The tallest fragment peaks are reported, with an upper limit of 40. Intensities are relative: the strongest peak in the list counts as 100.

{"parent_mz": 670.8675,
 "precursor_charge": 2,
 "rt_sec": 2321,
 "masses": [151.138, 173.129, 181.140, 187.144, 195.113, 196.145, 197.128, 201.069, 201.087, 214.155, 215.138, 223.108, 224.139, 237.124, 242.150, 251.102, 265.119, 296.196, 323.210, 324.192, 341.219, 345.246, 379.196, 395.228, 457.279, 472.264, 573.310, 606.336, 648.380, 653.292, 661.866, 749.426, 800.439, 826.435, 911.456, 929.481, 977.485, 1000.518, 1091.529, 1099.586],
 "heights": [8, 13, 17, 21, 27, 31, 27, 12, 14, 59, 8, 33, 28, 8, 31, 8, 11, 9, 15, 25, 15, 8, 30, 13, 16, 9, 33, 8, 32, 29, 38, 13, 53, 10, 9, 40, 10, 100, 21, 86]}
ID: QLVAEQVTYQR(+6.02)
Estimated probability: 99%
Elemental formula: C52[13C]6H95N17O19
Calculated mass: 1339.7191 Da
Precursor error: +1.0 ppm
Intensity explained: 61%
Peak identities: y8 (1000.518) | y9 (1099.586) | a2 (214.155) | y6 (800.439) | y7 (929.481) | precursor-H2O++ (661.866) | y4 (573.310) | b2 (242.150) | b2-H2O (224.139) | b3-NH3 (324.192) | y1 (181.140) | b3 (341.219) | b3-H2O (323.210) | internal-AE (201.087) | b4-NH3 (395.228) | internal-TY (265.119) | y3 (472.264) | internal-TY-CO (237.124)

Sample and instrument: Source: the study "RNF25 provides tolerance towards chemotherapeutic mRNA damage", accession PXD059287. Sample from Homo sapiens. Conditions of this sample: strain: HAP1; material: cells; dose: 5 µM; time: 4 hours; extract: diGly (ubiquitin remnant) peptide enrichment. Cleaved with trypsin. Mass spectrometer Q Exactive Plus, fragmentation HCD.